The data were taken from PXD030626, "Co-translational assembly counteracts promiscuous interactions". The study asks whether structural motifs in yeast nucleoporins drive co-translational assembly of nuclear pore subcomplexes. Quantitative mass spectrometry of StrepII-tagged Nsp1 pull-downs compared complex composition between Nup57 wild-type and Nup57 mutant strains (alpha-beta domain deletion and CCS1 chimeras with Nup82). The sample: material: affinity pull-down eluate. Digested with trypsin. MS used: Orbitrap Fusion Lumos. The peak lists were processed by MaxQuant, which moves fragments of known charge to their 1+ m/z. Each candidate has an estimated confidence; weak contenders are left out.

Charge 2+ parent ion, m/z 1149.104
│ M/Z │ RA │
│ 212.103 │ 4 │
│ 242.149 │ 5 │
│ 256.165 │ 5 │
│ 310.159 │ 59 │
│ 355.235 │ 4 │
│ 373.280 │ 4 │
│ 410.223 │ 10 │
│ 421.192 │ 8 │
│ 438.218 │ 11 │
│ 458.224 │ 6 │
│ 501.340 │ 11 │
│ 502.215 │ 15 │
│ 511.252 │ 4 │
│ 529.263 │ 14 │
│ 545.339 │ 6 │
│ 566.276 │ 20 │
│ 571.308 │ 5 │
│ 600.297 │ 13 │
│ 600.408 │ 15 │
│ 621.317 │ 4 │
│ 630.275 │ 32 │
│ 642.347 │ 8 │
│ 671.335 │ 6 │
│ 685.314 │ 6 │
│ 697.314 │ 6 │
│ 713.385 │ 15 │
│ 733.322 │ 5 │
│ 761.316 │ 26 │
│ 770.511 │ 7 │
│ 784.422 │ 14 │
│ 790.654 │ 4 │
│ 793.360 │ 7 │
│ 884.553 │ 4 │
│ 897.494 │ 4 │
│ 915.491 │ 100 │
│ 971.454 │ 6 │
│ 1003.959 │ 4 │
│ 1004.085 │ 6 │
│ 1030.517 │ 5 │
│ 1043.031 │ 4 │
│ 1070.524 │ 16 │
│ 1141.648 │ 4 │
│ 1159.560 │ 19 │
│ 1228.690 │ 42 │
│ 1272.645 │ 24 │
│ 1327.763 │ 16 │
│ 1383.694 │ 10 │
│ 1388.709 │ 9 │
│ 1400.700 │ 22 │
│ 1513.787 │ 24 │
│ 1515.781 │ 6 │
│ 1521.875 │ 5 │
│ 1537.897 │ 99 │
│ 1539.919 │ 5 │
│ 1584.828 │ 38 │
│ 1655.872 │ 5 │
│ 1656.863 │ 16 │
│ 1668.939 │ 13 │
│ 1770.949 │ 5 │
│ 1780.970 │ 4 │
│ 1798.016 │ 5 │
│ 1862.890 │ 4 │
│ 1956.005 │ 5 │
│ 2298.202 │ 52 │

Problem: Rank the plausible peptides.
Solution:
* AALSDALAALQIEDPSADELRK	99%

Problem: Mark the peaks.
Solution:
y4+ 545.339
y8+ 915.491
y9+ +D 1030.517
y10+ +E 1159.560
y11+ +I 1272.645
y12+ +Q 1400.700
y13+ +L 1513.787
y14+ +A 1584.828
y15+ +A 1655.872
b3+ +AAL 256.165
b5+ +SD 458.224
b6+ +A 529.263
b7+ +L 642.347
b8+ +A 713.385
b9+ +A 784.422
b6-H2O+ 511.252
internal LQI 355.235

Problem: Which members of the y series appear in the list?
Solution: y4, y8, y9, y10, y11, y12, y13, y14 and y15.

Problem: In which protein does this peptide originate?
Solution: Ribosome-associated molecular chaperone SSB2 (SSB2, P40150), residues 576 to 597; number of other genes with the same peptide: 1.

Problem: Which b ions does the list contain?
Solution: b3, b5, b6, b7, b8 and b9.